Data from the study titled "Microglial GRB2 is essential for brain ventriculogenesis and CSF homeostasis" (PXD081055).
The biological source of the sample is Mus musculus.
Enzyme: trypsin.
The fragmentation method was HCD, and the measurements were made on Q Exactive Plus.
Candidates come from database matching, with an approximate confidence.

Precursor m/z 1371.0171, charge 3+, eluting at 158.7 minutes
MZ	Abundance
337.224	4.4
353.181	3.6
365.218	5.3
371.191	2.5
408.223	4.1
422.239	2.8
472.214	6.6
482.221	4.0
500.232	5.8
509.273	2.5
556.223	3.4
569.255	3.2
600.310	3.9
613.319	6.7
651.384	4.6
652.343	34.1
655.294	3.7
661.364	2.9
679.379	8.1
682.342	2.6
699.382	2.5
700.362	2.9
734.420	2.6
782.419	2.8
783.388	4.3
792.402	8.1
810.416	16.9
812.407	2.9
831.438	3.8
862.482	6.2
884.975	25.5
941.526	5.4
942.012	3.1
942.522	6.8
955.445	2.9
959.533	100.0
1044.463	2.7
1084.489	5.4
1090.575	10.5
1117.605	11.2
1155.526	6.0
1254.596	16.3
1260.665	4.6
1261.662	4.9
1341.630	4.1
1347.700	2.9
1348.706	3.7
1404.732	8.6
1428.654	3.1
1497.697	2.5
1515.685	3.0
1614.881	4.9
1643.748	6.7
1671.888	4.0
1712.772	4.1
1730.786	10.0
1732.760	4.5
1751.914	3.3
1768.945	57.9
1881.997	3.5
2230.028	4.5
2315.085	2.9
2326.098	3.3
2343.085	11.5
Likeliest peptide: SQQQKPEEEAVSSSQSPTATEIPGPLGSGLMPPLPFFNK
ID confidence: 99%
Mods: none | Chemical formula: C181H284N46O61S | Share of listed intensity explained: 76% | Bond coverage: 22 of 38 | Taxon: Mus musculus | Precursor neutral mass: 4110.029 Da | Order not shown by the fragments: S1-Q4, P6-E8, P17-E21, P25-L26, S28-L30, P33-L34, P35-F36, F37-K39
Assigned peaks: internal-IPGP = 365.218 | internal-PTAT = 371.191 | y3 = 408.223 | internal-PGPLG = 422.239 | b4 = 472.214 | internal-PTATE = 500.232 | internal-PGPLGS = 509.273 | internal-PEEEA = 556.223 | b10-H2O++ = 569.255 | b5 = 600.310 | internal-PTATEI = 613.319 | y5 = 652.343 | internal-PEEEAV = 655.294 | internal-PPLPFF = 699.382 | y7 = 862.482 | y17++ = 884.975 | y18++ = 941.526 | b8 = 955.445 | y8 = 959.533 | b9 = 1084.489 | y9 = 1090.575 | b10 = 1155.526 | b11 = 1254.596 | b12 = 1341.630 | y12 = 1347.700 | y12 M+1 = 1348.706 | y13 = 1404.732 | b13 = 1428.654 | b14 = 1515.685 | y15 = 1614.881 | b15 = 1643.748 | y16 = 1671.888 | b16-H2O = 1712.772 | b16 = 1730.786 | y17-NH3 = 1751.914 | y17 = 1768.945 | a22 = 2315.085 | b22 = 2343.085